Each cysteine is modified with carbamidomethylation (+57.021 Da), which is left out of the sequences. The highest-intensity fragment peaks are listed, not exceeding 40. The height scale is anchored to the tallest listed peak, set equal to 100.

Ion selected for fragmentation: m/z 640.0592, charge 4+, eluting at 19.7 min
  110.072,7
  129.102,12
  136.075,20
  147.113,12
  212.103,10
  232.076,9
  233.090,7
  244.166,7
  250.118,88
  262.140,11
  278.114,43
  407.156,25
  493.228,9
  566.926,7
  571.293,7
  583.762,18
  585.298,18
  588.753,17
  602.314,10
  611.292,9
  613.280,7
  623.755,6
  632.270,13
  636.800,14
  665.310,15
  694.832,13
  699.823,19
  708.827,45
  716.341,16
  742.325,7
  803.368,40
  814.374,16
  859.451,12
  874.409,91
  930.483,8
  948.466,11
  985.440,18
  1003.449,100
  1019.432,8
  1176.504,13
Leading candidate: RANRTEENVSDGSPNAGTVEQTPK
Confidence: 90%
Next best: n/a
Calculated monoisotopic mass: 2556.2164 Da
Precursor error: -3.4 ppm
Cleavages seen: 8 of 23
From protein: Cyclin-dependent kinase inhibitor 1B (Cdkn1b, P46414)
Protein positions: 166-189
Taxon: Mus musculus
Neutral mass: 2556.208 Da
Labelled peaks:
  110.072,7 "?"
  129.102,12 "y1-H2O"
  136.075,20 "?"
  147.113,12 "y1"
  212.103,10 "?"
  232.076,9 "?"
  233.090,7 "?"
  244.166,7 "y2"
  250.118,88 "?"
  262.140,11 "?"
  278.114,43 "?"
  407.156,25 "?"
  493.228,9 "?"
  566.926,7 "b16³⁺"
  571.293,7 "y11²⁺"
  583.762,18 "?"
  585.298,18 "?"
  588.753,17 "?"
  602.314,10 "y5"
  611.292,9 "?"
  613.280,7 "?"
  623.755,6 "?"
  632.270,13 "?"
  636.800,14 "b11²⁺"
  665.310,15 "b12²⁺"
  694.832,13 "?"
  699.823,19 "b13-H2O²⁺"
  708.827,45 "b13²⁺"
  716.341,16 "?"
  742.325,7 "?"
  803.368,40 "?"
  814.374,16 "b15²⁺"
  859.451,12 "y8"
  874.409,91 "?"
  930.483,8 "y9"
  948.466,11 "?"
  985.440,18 "?"
  1003.449,100 "?"
  1019.432,8 "?"
  1176.504,13 "?"

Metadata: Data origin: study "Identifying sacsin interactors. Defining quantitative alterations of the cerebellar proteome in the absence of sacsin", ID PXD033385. Species in the dataset: Homo sapiens and Mus musculus. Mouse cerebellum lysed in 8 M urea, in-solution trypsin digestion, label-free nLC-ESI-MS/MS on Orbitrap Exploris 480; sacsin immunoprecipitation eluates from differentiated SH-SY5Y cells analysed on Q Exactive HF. Experimental condition: strain: C57BL/6; material: cerebellum; genotype: wild type; extract: whole tissue lysate (8 M urea); method: Orbitrap Exploris 480. Enzymatic digestion was performed using trypsin. Fragment ions were generated by HCD.